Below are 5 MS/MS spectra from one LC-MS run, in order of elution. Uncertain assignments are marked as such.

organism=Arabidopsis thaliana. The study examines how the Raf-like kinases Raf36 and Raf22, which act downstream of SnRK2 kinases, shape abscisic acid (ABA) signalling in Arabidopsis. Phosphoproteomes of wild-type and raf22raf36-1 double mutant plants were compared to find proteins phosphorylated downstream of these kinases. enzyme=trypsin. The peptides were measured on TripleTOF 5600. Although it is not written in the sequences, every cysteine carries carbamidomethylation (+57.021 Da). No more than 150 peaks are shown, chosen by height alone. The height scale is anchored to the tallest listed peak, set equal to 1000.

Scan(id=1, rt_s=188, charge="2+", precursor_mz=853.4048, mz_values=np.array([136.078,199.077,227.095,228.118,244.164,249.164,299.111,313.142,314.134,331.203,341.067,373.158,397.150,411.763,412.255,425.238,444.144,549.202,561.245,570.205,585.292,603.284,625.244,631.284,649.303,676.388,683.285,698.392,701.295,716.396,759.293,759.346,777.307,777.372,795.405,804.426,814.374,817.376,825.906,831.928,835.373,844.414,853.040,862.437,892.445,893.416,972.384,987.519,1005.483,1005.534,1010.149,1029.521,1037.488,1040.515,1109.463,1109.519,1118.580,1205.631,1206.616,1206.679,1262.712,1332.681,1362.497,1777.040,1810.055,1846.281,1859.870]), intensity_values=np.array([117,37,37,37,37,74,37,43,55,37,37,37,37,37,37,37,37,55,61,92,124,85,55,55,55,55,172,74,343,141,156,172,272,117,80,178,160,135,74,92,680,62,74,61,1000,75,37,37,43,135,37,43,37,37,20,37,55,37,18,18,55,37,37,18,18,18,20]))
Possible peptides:
  YLS(+79.97)GSIIPESTFSPK: fairly high
Labelled peaks:
  892.445 y8
  701.295 b6
  804.426 parent-H3PO4++
  683.285 b6-H2O
  814.374 b7
  716.396 b7-H3PO4
  1005.534 y9
  777.372 y7-H2O
  136.078 imm. Y
  570.205 b5-H2O
  795.405 y7
  893.416 b8-H2O
  249.164 a2
  844.414 parent-H2O++
  314.134 internal PES
  1029.521 b10-H3PO4
  244.164 y2
  331.203 y3
  444.144 b3
  987.519 y9-H2O
  1205.631 y11

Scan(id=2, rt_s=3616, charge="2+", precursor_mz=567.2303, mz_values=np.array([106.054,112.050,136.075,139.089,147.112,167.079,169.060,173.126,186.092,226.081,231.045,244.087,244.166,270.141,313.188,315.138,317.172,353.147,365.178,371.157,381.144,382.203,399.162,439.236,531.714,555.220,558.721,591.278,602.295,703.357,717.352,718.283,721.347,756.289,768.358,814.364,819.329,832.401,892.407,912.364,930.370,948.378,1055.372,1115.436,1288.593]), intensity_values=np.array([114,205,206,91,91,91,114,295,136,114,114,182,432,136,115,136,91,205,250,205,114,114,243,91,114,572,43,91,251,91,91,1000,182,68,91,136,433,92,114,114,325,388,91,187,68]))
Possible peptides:
  ANETYGSS(+79.97)PK: fairly high
Labelled peaks:
  718.283 y6
  555.220 y5
  819.329 y7
  244.166 y2
  948.378 y8
  930.370 y8-H2O
  136.075 imm. Y
  721.347 y7-H3PO4
  313.188 y3-H3PO4
  169.060 b2-NH3
  531.714 y9++
  147.112 y1
  558.721 parent-NH3++

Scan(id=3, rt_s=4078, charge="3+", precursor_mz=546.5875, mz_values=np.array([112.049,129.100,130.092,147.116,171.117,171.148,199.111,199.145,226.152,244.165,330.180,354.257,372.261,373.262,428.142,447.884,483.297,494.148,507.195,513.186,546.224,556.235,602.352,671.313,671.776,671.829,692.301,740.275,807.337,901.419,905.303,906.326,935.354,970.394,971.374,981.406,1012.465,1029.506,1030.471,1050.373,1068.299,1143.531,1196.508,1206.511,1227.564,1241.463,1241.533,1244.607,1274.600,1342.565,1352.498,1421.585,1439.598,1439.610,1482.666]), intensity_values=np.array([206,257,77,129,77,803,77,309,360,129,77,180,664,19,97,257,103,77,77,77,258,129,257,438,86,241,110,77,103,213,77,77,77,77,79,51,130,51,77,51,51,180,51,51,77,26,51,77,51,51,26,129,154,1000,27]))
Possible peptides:
  VVPTNQDS(+79.97)DTEPKK: medium
  VVPT(+79.97)NQDSDTEPKK: very low
These differ only in where the modification sits.
Labelled peaks (first sequence):
  1439.610 y12
  171.148 a2
  372.261 y3
  671.313 y12-H3PO4++
  199.145 b2
  602.352 y5
  1143.531 y10-H3PO4
  556.235 internal PTNQD
  483.297 y4-H2O
  671.776 y11++
  1342.565 y11
  373.262 y3 iso1

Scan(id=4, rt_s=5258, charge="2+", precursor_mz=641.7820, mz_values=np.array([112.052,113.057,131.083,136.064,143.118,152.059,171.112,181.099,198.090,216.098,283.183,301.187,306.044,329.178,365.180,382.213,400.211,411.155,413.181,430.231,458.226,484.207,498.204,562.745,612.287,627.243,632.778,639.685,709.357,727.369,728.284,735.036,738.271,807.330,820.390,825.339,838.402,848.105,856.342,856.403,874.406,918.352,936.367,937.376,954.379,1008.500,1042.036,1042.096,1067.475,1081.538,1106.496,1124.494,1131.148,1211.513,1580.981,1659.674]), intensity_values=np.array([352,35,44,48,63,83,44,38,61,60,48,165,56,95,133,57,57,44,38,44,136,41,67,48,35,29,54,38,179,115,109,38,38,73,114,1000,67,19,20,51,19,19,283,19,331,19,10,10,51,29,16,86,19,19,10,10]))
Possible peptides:
  ASGIEPTESS(+79.97)PK: medium
  ASGIEPTES(+79.97)SPK: very low
These differ only in where the modification sits.
Labelled peaks (first sequence):
  825.339 y7
  954.379 y8
  936.367 y8-H2O
  301.187 a4
  458.226 b5
  727.369 y7-H3PO4
  728.284 y6
  329.178 b4
  1124.494 y10
  807.330 y7-H2O
  498.204 y4
  143.118 internal GI-CO
  198.090 b3-H2O
  216.098 b3
  400.211 y4-H3PO4
  632.778 parent-H2O++
  1067.475 y9
  856.403 y8-H3PO4
  562.745 y10++
  131.083 a2
  171.112 internal GI
  430.231 a5
  413.181 y7++
  627.243 y5
  937.376 y8-H2O iso1
  1211.513 y11
  1106.496 y10-H2O

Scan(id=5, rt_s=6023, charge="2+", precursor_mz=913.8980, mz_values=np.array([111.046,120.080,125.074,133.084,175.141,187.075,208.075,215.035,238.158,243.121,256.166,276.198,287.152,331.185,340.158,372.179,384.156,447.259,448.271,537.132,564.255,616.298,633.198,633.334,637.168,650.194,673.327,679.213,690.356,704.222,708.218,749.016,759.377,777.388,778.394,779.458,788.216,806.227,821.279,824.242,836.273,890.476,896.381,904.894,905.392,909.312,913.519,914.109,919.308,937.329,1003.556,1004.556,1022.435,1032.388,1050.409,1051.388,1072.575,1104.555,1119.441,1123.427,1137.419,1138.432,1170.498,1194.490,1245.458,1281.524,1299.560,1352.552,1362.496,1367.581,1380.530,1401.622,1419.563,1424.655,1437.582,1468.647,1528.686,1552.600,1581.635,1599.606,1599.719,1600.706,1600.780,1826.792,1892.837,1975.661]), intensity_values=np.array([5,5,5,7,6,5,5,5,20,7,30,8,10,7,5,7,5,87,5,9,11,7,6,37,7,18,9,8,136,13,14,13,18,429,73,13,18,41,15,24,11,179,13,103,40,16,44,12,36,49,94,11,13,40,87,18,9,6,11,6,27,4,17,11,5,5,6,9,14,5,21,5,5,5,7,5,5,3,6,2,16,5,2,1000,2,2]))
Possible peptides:
  FTWEYSRS(+79.97)GHYSVK: low
  FTWEYS(+79.97)RSGHYSVK: very low
  FTWEY(+79.97)SRSGHYSVK: very low
These differ only in where the modification sits.
Labelled peaks (first sequence):
  1826.792 parent
  690.356 y6
  904.894 parent-H2O++
  905.392 parent-H2O++ iso1
  633.334 y5
  1137.419 b8
  759.377 y7-H3PO4
  1119.441 b8-H2O
  564.255 b4
  673.327 y6-NH3
  616.298 y5-NH3
  1581.635 b12
  120.080 imm. F
  1138.432 b8 iso1